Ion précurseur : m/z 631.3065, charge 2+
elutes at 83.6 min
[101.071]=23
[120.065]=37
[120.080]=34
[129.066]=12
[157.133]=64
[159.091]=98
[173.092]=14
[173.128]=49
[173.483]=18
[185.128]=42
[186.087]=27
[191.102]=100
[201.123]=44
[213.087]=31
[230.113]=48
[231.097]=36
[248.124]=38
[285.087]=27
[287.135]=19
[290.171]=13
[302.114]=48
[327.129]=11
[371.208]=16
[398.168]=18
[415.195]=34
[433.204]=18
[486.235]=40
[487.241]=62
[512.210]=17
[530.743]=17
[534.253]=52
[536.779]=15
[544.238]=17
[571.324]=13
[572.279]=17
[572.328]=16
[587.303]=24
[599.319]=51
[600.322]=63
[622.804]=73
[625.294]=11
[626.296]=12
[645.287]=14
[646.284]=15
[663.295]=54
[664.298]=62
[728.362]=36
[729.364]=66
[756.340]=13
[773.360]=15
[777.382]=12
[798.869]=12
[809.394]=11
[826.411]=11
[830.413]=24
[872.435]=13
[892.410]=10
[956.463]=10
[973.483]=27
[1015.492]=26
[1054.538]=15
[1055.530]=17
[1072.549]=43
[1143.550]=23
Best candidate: ALWDIETGQQT 99%
Modified residues: none
Chemical formula: C55H84N14O20
Share of listed intensity explained: 38%
Cleavages seen: 8 of 10
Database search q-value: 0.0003
Assignments: 120.065 = y1 +T, 248.124 = y2 +Q, 433.204 = y4 +GQ, 534.253 = y5 +T, 663.295 = y6 +E, 185.128 = b2 +AL, 371.208 = b3 +W, 486.235 = b4 +D, 599.319 = b5 +I, 728.362 = b6 +E, 230.113 = y2-H2O, 231.097 = y2-NH3, 415.195 = y4-H2O, 645.287 = y6-H2O, 157.133 = a2, 571.324 = a5, 287.135 = internal TGQ, 544.238 = internal WDIE, 101.071 = Imm-Q, 159.091 = Imm-W

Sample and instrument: Sample from Homo sapiens. Experimental condition: run type: fraction series; strain: SK-N-MC expressing HLA-A*02:01; material: cells; health: Ewing sarcoma; treatment: interferon gamma; dose: 100 IU/mL; time: 24 h; extract: HLA class I peptides (bb7.2 immunoprecipitation); fraction: 2. Protease treatment was omitted before the peptides were measured. MS/MS on Orbitrap Fusion, fragmentation by HCD.